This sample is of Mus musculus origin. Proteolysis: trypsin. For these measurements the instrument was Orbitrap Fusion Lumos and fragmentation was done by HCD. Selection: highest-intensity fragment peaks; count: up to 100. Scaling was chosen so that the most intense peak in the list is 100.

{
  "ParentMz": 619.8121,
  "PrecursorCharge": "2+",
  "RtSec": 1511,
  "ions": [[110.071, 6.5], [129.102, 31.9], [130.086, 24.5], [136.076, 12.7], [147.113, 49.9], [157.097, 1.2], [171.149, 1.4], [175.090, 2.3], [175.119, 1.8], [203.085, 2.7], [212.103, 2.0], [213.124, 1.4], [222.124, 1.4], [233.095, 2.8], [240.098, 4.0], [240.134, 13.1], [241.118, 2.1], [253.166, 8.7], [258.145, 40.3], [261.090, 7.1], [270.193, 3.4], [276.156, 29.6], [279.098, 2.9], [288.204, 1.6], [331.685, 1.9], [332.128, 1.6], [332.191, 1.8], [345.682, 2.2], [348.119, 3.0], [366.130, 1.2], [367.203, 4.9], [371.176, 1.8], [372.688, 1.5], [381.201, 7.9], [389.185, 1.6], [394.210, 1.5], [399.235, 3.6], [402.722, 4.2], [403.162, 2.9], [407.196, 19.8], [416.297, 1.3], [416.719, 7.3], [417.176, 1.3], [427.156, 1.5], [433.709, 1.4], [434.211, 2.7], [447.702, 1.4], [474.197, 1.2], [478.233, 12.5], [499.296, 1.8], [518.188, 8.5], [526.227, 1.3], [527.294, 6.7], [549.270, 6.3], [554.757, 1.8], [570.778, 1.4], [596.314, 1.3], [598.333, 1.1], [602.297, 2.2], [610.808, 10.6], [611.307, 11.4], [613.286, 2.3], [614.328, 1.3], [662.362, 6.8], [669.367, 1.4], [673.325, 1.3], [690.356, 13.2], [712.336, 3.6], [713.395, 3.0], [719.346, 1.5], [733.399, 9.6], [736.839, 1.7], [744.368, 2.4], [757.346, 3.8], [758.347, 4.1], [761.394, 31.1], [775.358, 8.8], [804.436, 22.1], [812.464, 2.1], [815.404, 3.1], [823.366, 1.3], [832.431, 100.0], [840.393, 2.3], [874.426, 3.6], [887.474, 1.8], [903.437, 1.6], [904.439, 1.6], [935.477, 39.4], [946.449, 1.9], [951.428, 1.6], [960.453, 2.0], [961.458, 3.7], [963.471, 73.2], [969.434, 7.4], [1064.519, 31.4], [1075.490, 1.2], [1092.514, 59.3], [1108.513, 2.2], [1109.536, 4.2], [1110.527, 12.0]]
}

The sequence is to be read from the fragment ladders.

The precursor sits at m/z 619.8121 with charge 2+, so the neutral mass is 1237.610 Da.

y fragments, read from the C-terminus, starting with one water and one proton (19.018):
y1 147.113: +128.095 = K
y2 276.156: +129.043 = E
y3 407.196: +131.040 = M
y4 478.233: +71.037 = A
y5 549.270: +71.037 = A
y6 712.336: +163.066 = Y
y7 840.393: +128.057 = Q
y8 969.434: +129.041 = E
Spacing between the final y ion and MH+: 269.18 = maybe L/I + R; order not shown

b ions read from the N-terminal end; the starting point is a proton (1.007):
b2 270.193: +269.186 = maybe L/I + R; order not shown
b3 399.235: +129.042 = E
b4 527.294: +128.059 = Q
b5 690.356: +163.062 = Y
b6 761.394: +71.038 = A
b7 832.431: +71.037 = A
b8 963.471: +131.040 = M
b9 1092.514: +129.043 = E
Delta mass, final b ion to full peptide (MH+ minus water): 128.09 = K

Sequence with mass gaps: {269.186}EQYAAMEK.

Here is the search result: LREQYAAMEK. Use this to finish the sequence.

269.186 Da is LR, whose residues add up to 269.185.
The whole peptide comes to 1237.613 Da, against 1237.610 measured.

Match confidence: confident
Fragment annotation: b7 at 832.431, b8 at 963.471, b9 at 1092.514, y1 at 147.113, y2-H2O at 258.145, a8 at 935.477, y1-H2O at 129.102, a9 at 1064.519, b6 at 761.394, y2 at 276.156, y1-NH3 at 130.086, a7 at 804.436, y3 at 407.196, b5 at 690.356, Imm-Y at 136.076, y4 at 478.233, precursor-NH3 2+ at 611.307, precursor-H2O 2+ at 610.808, a6 at 733.399, b2-NH3 at 253.166, b6 2+ at 381.201, y8 at 969.434, b7 2+ at 416.719, ME internal at 261.090, a5 at 662.362, b4 at 527.294, y5 at 549.270, y6 at 712.336, b3 at 399.235, b2 at 270.193, b7-NH3 at 815.404, AAME internal at 403.162, ME-CO internal at 233.095, AM internal at 203.085, b6-NH3 at 744.368, AM-CO internal at 175.090, y7 at 840.393, y9-NH3 at 1108.513, b5 2+ at 345.682, b8-NH3 at 946.449, y9-NH3 2+ at 554.757, a4 at 499.296, y8-H2O at 951.428, y3-H2O at 389.185, AME internal at 332.128, b6-NH3 2+ at 372.688, b5-NH3 at 673.325, y7-NH3 at 823.366, b9-NH3 at 1075.490